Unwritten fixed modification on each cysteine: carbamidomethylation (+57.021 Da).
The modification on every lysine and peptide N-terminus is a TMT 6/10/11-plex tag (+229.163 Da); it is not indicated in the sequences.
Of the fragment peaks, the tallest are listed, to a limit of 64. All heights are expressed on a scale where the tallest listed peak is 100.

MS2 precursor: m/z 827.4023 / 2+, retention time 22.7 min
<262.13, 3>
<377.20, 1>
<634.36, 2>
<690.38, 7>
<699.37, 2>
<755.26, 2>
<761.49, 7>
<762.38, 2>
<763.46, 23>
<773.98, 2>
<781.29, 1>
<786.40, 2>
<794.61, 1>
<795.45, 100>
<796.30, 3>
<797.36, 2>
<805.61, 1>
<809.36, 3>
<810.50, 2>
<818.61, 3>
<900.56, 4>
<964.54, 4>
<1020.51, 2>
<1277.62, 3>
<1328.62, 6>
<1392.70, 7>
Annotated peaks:
262.13: y2
634.36: b4
690.38: y6
818.61: precursor-18(2+)
964.54: b7
1020.51: y9
1392.70: b11
ID: M(+15.99)SAVSQDAIEDSR
Probability correct: 0.90
Formula: C63[13C]4H113N18[15N]O27S
Precursor mass error: +1.3 ppm
Explained intensity: 14%
Bonds covered: 3 of 12
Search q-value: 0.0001
Order not fixed by the main ion series: M1-V4, S5-D7, A8-D11, S12-R13

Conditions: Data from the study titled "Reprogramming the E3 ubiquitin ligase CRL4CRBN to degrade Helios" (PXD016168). The sample originates from Homo sapiens. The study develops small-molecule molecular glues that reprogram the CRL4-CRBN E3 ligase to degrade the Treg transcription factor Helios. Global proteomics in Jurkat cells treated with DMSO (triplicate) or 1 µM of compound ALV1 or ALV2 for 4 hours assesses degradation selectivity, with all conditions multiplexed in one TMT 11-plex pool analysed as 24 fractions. Sample conditions: run type: fraction series; strain: Jurkat; material: cells; health: T-cell acute lymphoblastic leukemia cell line; time: 4 hours; tmt channels: vehicle (DMSO) x3, ALV1 1 µM, ALV2 1 µM; fraction: 10. The sample was digested using trypsin. For these measurements the instrument was Orbitrap Fusion Lumos and fragmentation was done by CID. The fragment scans are low resolution (about ±0.5 m/z).